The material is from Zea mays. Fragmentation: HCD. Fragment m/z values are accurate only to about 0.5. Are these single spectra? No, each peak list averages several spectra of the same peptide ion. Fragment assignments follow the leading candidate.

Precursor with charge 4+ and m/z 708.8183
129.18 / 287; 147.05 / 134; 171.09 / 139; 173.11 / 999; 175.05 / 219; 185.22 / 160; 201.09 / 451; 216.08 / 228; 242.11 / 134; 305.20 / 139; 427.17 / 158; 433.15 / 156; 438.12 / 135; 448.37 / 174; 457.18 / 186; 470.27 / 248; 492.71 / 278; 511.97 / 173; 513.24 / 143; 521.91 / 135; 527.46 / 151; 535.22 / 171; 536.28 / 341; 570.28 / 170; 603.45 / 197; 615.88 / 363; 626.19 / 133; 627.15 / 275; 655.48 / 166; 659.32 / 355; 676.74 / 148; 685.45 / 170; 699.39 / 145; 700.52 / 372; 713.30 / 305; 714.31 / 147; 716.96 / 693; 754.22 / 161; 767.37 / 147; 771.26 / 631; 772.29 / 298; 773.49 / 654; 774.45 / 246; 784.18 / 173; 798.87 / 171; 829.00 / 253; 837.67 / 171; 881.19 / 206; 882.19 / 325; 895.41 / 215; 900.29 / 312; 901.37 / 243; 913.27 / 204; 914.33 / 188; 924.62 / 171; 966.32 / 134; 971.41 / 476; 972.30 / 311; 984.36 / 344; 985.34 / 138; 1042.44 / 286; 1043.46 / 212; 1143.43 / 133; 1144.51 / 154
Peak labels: {"147.05": "y1", "305.20": "y3", "433.15": "y4", "570.28": "y5", "627.15": "y6", "714.31": "y7", "771.26": "y8", "900.29": "y9", "971.41": "y10", "1042.44": "y11", "521.91": "y11^2", "1143.43": "y12", "615.88": "y13^2", "659.32": "y14^2", "716.96": "y15^2", "773.49": "y16^2", "881.19": "y18^2", "201.09": "b2", "913.27": "b9", "457.18": "b9^2", "984.36": "b10", "492.71": "b10^2", "536.28": "b11^2", "700.52": "b14^2", "829.00": "y17-H2O^2", "966.32": "b10-H2O", "173.11": "a2", "772.29": "y8 iso1", "972.30": "y10 iso1", "985.34": "b10 iso1", "1043.46": "y11 iso1"}
Matches:
#1 TVSGHTESNASSQ(+0.98)LDSSTAAEGSGHQSAK (strong)
#2 TVSGHTESN(+0.98)ASSQLDSSTAAEGSGHQSAK (very weak)
The fragments leave the site open.
Calculated monoisotopic mass: 2831.2442 Da | Matched intensity: 61% | Bond coverage: 19 of 28 | Residues the ladder does not order: T1-V2, S3-N9, S12-Q13, S27-A28